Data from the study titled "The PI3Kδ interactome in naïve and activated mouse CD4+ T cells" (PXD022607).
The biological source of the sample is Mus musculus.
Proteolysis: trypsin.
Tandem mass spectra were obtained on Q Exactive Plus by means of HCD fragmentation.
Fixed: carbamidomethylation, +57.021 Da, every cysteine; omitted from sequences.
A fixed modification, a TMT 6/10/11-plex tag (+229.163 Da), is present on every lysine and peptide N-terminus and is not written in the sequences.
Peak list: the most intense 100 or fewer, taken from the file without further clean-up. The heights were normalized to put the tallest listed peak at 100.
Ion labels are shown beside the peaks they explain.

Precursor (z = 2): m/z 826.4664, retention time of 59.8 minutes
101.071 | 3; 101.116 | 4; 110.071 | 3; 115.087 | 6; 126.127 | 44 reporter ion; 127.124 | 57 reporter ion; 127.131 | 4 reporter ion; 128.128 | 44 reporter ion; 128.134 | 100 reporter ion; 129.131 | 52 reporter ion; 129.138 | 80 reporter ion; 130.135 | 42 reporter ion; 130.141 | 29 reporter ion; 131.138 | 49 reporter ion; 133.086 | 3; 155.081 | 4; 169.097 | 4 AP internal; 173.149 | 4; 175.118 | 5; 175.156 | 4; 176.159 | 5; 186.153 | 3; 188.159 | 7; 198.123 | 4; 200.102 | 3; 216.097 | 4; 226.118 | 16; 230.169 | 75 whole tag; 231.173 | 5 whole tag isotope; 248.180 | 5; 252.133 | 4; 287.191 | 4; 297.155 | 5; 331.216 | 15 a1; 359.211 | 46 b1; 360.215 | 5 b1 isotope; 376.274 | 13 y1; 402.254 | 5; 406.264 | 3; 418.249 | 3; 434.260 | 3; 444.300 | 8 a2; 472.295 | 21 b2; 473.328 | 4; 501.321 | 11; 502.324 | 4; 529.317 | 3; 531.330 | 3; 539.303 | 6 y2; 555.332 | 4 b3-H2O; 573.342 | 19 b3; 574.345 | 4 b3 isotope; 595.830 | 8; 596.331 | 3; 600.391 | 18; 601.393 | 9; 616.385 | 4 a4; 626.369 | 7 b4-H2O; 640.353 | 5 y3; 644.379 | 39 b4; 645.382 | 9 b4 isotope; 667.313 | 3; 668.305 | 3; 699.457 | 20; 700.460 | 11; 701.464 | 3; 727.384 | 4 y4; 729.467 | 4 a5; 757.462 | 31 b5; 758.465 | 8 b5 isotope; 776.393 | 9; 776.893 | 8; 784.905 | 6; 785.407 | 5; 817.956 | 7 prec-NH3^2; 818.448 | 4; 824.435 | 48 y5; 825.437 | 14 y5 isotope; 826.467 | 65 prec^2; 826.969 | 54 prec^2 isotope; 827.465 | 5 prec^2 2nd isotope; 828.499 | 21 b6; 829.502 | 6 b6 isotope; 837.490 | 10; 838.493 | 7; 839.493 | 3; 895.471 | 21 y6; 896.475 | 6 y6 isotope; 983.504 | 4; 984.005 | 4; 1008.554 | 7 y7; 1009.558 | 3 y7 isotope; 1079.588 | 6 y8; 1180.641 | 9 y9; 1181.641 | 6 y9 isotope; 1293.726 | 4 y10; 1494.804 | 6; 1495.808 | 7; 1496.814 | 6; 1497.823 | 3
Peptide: EITALAPSTM(diox)K (0.90)
Modified residues: dioxidation on M10 | Theoretical neutral mass: 1650.9268 Da | Mass error: -5.2 ppm | Explained intensity: 79% | Bonds covered: 10 of 10 | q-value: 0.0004 | Precursor neutral mass: 1650.918 Da | Residues the ladder does not order: none